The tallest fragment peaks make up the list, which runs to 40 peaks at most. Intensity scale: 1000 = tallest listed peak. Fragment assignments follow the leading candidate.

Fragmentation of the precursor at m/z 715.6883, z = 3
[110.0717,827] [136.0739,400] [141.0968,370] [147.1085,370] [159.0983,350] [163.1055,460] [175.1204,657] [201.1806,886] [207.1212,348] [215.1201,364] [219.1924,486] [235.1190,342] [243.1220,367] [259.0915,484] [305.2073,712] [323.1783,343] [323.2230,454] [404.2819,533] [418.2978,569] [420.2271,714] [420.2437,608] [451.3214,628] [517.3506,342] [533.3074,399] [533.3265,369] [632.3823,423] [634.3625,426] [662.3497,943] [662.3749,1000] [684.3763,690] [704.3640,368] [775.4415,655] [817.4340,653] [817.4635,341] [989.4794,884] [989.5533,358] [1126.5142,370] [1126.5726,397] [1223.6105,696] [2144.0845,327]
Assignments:
| m/z | ion |
|---|---|
| 175.1204 | y1 |
| 704.3640 | y6 |
| 817.4340 | y7 |
| 989.4794 | y9 |
| 1126.5726 | y10 |
| 1223.6105 | y11 |
| 420.2437 | b1 |
| 533.3265 | b2 |
| 662.3749 | b3 |
| 775.4415 | b4 |
| 634.3625 | a3 |
| 110.0717 | imm H |
ID: [iTRAQ8plex]-DLELFPHGDLTEIGER
Confidence: 0.99
Close rivals: n/a
Elemental formula: C88[13C]7H149N24[15N]O31
Precursor error: -29.1 ppm
Explained intensity: 36%
Bond coverage: 10 of 15
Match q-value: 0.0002
Neutral mass: 2144.043 Da

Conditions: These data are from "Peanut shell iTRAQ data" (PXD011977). The sample was sourced from Arachis hypogaea. Digestion: trypsin. The instrument in this experiment was TripleTOF 5600.